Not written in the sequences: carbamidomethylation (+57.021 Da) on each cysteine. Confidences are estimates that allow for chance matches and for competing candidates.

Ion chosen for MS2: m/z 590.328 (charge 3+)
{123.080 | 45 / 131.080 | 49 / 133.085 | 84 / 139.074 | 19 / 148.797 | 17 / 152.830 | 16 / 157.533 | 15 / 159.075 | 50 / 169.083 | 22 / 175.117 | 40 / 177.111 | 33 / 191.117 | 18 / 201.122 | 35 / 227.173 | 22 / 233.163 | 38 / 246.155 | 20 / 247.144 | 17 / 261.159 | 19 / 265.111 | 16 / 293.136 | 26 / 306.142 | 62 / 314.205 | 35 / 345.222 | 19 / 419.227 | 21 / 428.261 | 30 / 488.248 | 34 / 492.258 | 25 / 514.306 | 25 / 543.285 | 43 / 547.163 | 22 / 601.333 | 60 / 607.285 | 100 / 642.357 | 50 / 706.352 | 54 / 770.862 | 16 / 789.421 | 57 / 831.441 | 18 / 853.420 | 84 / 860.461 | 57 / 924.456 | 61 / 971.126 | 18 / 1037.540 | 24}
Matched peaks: y5 607.285, y7 853.420, b3 306.142, y8 924.456, b6-H2O 601.333, y8-CH4SO 860.461, y7-CH4SO 789.421, y6 706.352, b2 159.075, y6-CH4SO 642.357, a2 131.080, y5-CH4SO 543.285, y1 175.117, int. FL-CO 233.163, int. LS 201.122, int. LLS 314.205, y4-CH4SO 428.261, y4 492.258, y9 1037.540, int. LL 227.173, b4 419.227, y2 246.155, y3 345.222, int. FL 261.159, int. FV 247.144
Possible identities: {"SAFLLSILAFVDM(ox)VAR": "99%"}
Matched intensity: 71%
Backbone bonds with an ion: 12 of 15

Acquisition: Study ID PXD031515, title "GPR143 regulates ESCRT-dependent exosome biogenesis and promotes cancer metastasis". Species of origin: Homo sapiens. Acquired on Q Exactive.